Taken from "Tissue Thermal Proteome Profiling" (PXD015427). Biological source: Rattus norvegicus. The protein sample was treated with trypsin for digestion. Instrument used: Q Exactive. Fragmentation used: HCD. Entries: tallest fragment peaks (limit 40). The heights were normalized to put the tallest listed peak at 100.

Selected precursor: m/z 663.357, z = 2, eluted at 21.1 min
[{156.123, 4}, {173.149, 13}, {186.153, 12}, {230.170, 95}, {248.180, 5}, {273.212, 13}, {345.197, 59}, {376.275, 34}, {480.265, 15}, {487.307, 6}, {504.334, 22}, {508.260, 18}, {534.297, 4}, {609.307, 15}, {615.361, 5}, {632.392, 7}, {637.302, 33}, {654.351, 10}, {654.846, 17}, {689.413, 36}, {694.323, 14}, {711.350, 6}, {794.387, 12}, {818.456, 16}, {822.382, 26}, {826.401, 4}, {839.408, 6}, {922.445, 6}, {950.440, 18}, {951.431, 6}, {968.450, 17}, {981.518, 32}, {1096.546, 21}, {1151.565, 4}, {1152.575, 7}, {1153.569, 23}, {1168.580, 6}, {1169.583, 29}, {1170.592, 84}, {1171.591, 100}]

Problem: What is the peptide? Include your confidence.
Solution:
  [+229.1629]-DYEGQQK[+229.1629] - confident, 99%

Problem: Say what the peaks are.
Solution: 230.170 -> intact tag | 345.197 -> b1 | 376.275 -> y1 | 480.265 -> a2 | 487.307 -> y2-NH3 | 504.334 -> y2 | 508.260 -> b2 | 609.307 -> a3 | 615.361 -> y3-NH3 | 632.392 -> y3 | 637.302 -> b3 | 654.351 -> precursor-H2O 2+ | 654.846 -> precursor-NH3 2+ | 689.413 -> y4 | 694.323 -> b4 | 794.387 -> a5 | 818.456 -> y5 | 822.382 -> b5 | 922.445 -> a6 | 950.440 -> b6 | 981.518 -> y6

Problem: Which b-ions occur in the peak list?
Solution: b1, b2, b3, b4, b5 and b6.

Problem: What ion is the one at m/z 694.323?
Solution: m/z 694.323 is assigned as b4, that is, the first 4 residues (DYEG), charge 1+.

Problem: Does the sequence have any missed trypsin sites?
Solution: None were missed.